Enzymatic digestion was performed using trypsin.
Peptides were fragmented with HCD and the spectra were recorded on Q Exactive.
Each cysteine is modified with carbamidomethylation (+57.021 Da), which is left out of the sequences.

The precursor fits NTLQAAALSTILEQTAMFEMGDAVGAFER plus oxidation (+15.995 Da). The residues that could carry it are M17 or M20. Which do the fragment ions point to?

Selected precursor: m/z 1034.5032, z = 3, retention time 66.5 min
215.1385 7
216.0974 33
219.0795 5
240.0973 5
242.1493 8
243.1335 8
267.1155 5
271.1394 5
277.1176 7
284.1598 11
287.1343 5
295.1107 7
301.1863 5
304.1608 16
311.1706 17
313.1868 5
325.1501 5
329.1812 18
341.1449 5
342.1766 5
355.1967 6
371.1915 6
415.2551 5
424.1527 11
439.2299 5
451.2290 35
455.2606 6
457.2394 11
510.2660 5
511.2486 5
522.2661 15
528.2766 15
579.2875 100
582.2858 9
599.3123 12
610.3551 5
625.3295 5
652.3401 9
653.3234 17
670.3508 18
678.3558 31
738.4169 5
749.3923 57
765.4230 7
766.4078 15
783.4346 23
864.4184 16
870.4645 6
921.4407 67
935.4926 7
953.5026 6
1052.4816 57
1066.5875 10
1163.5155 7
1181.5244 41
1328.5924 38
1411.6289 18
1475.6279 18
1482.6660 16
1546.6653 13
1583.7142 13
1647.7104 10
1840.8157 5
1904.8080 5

When tested against y10 at 1052.4816, y11 at 1181.5244 and y12 at 1328.5924, the placement at M17 holds and the placement at M20 does not. Localized to M17: NTLQAAALSTILEQTAM[Oxidation]FEMGDAVGAFER.

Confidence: secure, 99%
Fragment annotation: 215.1385 (int TL) | 216.0974 (b2) | 219.0795 (int AM[Oxidation]) | 242.1493 (int LQ) | 243.1335 (int LE) | 267.1155 (int M[Oxidation]F-CO) | 271.1394 (int QAA) | 277.1176 (int FE) | 287.1343 (y2-NH3) | 295.1107 (int M[Oxidation]F) | 301.1863 (a3) | 304.1608 (y2) | 311.1706 (b3-H2O) | 313.1868 (int LQA) | 329.1812 (b3) | 342.1766 (int QAAA) | 371.1915 (int LEQ) | 415.2551 (int LSTI) | 424.1527 (int M[Oxidation]FE) | 439.2299 (b4-H2O) | 451.2290 (y3) | 457.2394 (b4) | 510.2660 (b5-H2O) | 511.2486 (b5-NH3) | 522.2661 (y4) | 528.2766 (b5) | 579.2875 (y5) | 582.2858 (b6-NH3) | 599.3123 (b6) | 652.3401 (b7-H2O) | 653.3234 (b7-NH3) | 670.3508 (b7) | 678.3558 (y6) | 749.3923 (y7) | 765.4230 (b8-H2O) | 766.4078 (b8-NH3) | 783.4346 (b8) | 864.4184 (y8) | 870.4645 (b9) | 921.4407 (y9) | 953.5026 (b10-H2O) | 1052.4816 (y10) | 1066.5875 (b11-H2O) | 1163.5155 (y11-H2O) | 1181.5244 (y11) | 1328.5924 (y12) | 1411.6289 (y13-CH4SO) | 1475.6279 (y13) | 1482.6660 (y14-CH4SO) | 1546.6653 (y14) | 1583.7142 (y15-CH4SO) | 1647.7104 (y15) | 1840.8157 (y17-CH4SO) | 1904.8080 (y17)